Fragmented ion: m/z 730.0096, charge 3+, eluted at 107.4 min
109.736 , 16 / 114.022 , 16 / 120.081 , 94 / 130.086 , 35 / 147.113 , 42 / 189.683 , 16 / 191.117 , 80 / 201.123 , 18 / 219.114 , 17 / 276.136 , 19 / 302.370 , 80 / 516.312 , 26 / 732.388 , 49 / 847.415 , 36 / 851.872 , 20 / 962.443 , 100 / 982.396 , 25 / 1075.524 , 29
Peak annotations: 120.081 imm. F, 130.086 y1-NH3, 147.113 y1, 191.117 a2, 201.123 LS internal, 219.114 b2, 276.136 b3, 516.312 y4, 732.388 y6, 847.415 y7, 962.443 y8, 982.396 b9-H2O, 1075.524 y9
Candidates:
- AFGMDDYLSLLDDSEQQIK [90%]
Mass error: +1.3 ppm; Share of listed intensity explained: 79%; Bond coverage: 8 of 18; Source protein: Large ribosomal subunit protein bL31m (MRPL36, P36531); Position in protein: 147-165; Protein's organism: Saccharomyces cerevisiae

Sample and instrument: Sample: Saccharomyces cerevisiae. Sample conditions: material: isolated mitochondria; extract: digitonin-solubilised protein complexes, blue native gel slice; fraction: gel slice 113. The protease used was trypsin. Source instrument: Orbitrap Exploris 480.